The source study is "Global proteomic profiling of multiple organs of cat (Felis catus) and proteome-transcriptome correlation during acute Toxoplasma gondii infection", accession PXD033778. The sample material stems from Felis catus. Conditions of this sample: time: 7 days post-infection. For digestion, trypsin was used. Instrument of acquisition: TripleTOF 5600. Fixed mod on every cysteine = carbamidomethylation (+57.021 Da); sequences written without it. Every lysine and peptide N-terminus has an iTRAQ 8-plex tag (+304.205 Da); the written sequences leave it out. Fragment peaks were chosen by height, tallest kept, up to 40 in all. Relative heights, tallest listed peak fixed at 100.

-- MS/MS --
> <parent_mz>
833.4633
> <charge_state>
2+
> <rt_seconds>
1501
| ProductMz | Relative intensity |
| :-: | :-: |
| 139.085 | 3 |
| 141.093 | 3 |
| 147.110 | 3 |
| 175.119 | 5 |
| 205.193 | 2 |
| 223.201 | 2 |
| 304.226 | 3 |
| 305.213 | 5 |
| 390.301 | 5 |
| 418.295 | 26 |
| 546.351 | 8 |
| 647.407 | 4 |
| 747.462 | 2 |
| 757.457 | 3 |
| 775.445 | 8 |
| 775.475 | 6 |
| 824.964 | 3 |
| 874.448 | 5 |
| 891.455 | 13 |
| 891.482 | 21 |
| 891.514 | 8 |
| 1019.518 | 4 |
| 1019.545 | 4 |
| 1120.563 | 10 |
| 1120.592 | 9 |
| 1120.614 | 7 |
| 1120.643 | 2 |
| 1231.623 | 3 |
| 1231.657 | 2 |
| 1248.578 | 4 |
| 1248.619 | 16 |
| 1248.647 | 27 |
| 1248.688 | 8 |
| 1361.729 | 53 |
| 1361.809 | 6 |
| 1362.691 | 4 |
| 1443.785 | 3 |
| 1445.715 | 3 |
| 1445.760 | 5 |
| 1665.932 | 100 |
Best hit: IQTQPGYANTLR (90%)
Modified residues: only the fixed ones | Error: -1.9 ppm | Cleavages seen: 5 of 11 | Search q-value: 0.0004 | Organism: Felis catus | Precursor neutral mass: 1664.912 Da | Stretches of unproven order: P5-L11
Fragment annotation: p = 1665.932; y_11 = 1248.647; b_1 = 418.295; y_8 = 891.482; y_10 = 1120.563; b_2 = 546.351; b_4 = 775.475; intact tag = 305.213; y_8-NH3 = 874.448; y_1 = 175.119; a_1 = 390.301; y_9 = 1019.518; b_3 = 647.407; b_4-H2O = 757.457; p-NH3++ = 824.964; y_11-NH3 = 1231.623